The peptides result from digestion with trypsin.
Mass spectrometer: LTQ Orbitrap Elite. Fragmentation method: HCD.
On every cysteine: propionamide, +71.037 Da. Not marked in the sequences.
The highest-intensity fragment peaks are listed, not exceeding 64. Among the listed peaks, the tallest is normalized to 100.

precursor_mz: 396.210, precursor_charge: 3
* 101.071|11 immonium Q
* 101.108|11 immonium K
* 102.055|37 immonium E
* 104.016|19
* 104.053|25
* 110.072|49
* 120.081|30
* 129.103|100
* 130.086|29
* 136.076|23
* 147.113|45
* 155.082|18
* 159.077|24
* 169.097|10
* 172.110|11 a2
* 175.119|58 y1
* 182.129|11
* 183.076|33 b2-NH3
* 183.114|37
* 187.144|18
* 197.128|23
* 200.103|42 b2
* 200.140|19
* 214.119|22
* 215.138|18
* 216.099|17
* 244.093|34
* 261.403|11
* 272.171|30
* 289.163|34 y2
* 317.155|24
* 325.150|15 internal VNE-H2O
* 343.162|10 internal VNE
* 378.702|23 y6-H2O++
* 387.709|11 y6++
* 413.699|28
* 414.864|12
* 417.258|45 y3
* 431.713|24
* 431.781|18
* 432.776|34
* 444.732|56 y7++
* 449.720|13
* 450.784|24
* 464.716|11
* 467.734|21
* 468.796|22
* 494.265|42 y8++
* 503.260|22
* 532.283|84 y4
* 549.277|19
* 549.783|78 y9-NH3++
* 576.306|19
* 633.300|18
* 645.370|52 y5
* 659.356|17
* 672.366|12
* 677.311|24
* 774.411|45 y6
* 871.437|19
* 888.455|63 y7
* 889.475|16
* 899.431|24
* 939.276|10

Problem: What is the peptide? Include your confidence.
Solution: AQVNELDKNR 0.99

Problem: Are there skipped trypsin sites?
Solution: 1 altogether: after K8.

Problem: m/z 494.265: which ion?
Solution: The signal at m/z 494.265 corresponds to y8++, namely the last 8 residues (VNELDKNR), charge 2+.

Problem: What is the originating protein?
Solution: Uncharacterized protein AT4g22290 (At4g22290, O49634), residues 690 to 699; it is shared, with other genes numbering 8.